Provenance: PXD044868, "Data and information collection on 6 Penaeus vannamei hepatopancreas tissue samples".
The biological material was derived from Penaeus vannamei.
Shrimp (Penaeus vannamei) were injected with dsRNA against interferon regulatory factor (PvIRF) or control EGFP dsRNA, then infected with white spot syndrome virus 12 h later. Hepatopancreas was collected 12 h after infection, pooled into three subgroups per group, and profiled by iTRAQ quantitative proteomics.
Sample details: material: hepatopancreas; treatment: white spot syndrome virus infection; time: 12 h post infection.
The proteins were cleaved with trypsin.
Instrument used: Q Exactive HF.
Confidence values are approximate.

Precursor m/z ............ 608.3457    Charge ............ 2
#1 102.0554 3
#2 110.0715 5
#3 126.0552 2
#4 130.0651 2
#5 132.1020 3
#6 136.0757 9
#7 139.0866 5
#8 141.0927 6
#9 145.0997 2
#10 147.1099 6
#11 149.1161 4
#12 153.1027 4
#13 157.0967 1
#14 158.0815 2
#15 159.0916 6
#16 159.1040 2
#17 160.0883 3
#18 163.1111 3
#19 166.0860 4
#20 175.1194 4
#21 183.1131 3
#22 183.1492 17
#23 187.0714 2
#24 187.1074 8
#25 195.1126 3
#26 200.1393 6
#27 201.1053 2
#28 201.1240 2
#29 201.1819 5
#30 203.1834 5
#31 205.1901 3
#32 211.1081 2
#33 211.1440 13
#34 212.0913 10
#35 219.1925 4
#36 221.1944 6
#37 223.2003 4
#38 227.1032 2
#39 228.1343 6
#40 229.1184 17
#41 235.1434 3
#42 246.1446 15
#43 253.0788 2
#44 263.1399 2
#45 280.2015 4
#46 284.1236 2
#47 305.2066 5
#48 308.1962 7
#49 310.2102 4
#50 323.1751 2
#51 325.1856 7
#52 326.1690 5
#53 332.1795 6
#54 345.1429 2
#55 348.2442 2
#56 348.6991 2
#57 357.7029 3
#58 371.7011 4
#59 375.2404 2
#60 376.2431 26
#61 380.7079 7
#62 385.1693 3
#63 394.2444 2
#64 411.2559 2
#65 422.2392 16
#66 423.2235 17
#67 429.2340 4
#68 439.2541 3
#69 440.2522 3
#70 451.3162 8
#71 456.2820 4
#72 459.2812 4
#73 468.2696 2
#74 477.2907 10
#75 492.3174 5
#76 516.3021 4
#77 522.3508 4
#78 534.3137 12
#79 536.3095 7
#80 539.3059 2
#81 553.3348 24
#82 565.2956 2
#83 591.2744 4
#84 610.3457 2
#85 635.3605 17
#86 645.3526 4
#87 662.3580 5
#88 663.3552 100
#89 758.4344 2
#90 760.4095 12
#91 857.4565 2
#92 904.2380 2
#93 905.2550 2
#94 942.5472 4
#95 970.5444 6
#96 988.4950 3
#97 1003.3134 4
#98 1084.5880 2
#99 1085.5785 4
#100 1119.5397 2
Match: [+304.2054]-ATGEPPLNL
ID confidence: 99%
Formula: C47[13C]7H90N13[15N]O17; Theoretical neutral mass: 1214.6814 Da; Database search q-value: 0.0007; From protein: Xanthine dehydrogenase (C7M84_013571, A0A3R7NW33); Position in protein: 1203-1211; Precursor neutral mass: 1214.677 Da
Fragment annotation:
132.1020 → y1
246.1446 → y2
456.2820 → y4
553.3348 → y5
376.2431 → b1
477.2907 → b2
534.3137 → b3
663.3552 → b4
760.4095 → b5
857.4565 → b6
970.5444 → b7
1084.5880 → b8
228.1343 → y2-H2O
229.1184 → y2-NH3
439.2541 → y4-NH3
536.3095 → y5-NH3
459.2812 → b2-H2O
516.3021 → b3-H2O
645.3526 → b4-H2O
635.3605 → a4
942.5472 → a7
183.1492 → int. PL-CO
187.0714 → int. GE
195.1126 → int. PP
211.1440 → int. PL
227.1032 → int. EP
284.1236 → int. GEP
308.1962 → int. PPL
325.1856 → int. PLN
385.1693 → int. TGEP
422.2392 → int. PPLN
102.0554 → E immonium